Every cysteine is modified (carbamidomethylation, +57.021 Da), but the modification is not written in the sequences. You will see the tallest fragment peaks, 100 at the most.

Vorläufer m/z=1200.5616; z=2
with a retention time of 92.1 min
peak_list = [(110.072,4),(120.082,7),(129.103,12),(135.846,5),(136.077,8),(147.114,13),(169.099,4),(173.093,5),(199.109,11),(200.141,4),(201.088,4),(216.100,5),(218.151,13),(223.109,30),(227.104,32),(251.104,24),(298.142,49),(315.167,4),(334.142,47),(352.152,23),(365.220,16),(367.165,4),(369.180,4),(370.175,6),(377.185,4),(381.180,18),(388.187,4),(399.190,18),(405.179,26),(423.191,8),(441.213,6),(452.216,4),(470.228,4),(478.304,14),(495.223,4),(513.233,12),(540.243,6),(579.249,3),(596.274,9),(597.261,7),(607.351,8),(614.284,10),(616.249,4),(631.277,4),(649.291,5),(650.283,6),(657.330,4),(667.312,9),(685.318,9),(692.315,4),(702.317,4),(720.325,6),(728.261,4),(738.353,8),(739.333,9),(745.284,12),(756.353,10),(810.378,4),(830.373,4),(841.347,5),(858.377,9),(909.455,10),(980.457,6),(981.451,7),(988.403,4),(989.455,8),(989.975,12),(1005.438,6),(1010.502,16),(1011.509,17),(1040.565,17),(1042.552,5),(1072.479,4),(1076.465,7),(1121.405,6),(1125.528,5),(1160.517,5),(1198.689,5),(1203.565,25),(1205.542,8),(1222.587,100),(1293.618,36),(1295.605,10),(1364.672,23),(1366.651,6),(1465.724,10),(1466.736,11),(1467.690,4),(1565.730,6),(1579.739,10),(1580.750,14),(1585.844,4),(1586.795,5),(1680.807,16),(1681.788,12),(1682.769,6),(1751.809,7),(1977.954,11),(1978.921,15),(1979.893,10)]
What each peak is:
- 147.114: y1
- 218.151: y2
- 365.220: y3
- 478.304: y4
- 607.351: y5
- 909.455: y8
- 1010.502: y9
- 1125.528: y10
- 1222.587: y11
- 1293.618: y12
- 1364.672: y13
- 1465.724: y14
- 1579.739: y15
- 1680.807: y16
- 1751.809: y17
- 1977.954: y19
- 989.455: y19++
- 251.104: b2
- 352.152: b3
- 423.191: b4
- 649.291: b6
- 720.325: b7
- 129.103: y1-H2O
- 200.141: y2-H2O
- 1205.542: y11-NH3
- 980.457: y19-H2O++
- 334.142: b3-H2O
- 405.179: b4-H2O
- 631.277: b6-H2O
- 702.317: b7-H2O
- 1160.517: b12-H2O
- 223.109: a2
- 169.099: int AP
- 173.093: int TA
- 199.109: int PE-CO
- 201.088: int EA
- 216.100: int TN
- 227.104: int PE
- 298.142: int APE
- 369.180: int APEA
- 388.187: int ATNT
- 399.190: int TAPE
- 513.233: int PEATN
- 614.284: int PEATNT
- 120.082: immonium F
- 136.077: immonium Y
- 1011.509: y9 M+1
- 1466.736: y14 M+1
- 1580.750: y15 M+1
Best match: SYTAPEATNTAAPDTGNMELFAK (prob. 99%)
Modifications: none; Elemental formula: C103H158N26O38S; Cleavages seen: 18 of 22; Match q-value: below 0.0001; Neutral mass: 2399.109 Da; Residues whose order the peaks leave open: S1-Y2, P5-E6, G16-M18

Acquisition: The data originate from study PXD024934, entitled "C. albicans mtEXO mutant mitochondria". Source species: Candida albicans. The sample: material: isolated mitochondria; extract: FASP trypsin digest. The peptides come from proteins digested with trypsin. Instrument used: LTQ Orbitrap Elite. Fragmentation used: HCD.